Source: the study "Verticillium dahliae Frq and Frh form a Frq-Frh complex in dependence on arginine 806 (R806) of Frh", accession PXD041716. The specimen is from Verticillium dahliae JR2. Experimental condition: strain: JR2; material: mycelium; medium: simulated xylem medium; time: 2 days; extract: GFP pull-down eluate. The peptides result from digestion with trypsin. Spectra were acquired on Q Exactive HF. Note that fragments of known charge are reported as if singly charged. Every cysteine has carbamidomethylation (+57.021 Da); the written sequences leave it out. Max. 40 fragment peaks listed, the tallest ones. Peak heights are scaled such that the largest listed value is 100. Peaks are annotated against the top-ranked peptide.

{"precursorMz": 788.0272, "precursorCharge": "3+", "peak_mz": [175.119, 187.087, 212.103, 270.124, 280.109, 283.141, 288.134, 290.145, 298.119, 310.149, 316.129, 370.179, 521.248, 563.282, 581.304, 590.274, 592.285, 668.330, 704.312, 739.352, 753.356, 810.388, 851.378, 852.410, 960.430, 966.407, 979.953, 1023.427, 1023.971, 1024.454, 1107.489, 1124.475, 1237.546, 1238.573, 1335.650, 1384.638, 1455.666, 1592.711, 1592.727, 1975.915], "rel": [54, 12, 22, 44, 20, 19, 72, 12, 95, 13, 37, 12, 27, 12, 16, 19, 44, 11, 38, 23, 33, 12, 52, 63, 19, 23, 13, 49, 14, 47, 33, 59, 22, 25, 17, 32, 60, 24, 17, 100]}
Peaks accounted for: y1 at 175.119, y2 at 290.145, y4 at 590.274, y5 at 704.312, y6 at 851.378, y7 at 966.407, y8 at 1023.427, y9 at 1124.475, y10 at 1237.546, y11 at 1384.638, y12 at 1455.666, y13 at 1592.727, y17 at 1975.915, y18 2+ at 1023.971, b2 at 316.129, y17-NH3 2+ at 979.953, b2-H2O at 298.119, b9-H2O at 960.430, b10-H2O at 1107.489, a2 at 288.134, internal PN at 212.103, internal APN at 283.141, internal ATH at 310.149, internal PNATH at 521.248, internal PNATHA at 592.285
Best hit: EWAPNATHAFLTGDFNNWDR
Assignment confidence: secure, 99%
Mass error: +1.5 ppm | Intensity explained: 72% | Bond coverage: 14 of 19 | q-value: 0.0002 | Source protein: 1,4-alpha-glucan-branching enzyme (BJF96_g6249, A0A2J8DY59) | Position in protein: 91-110 | Taxon: Verticillium dahliae | Measured neutral mass: 2361.060 Da | Residues the ladder does not order: E1-W2, P4-T7, N17-W18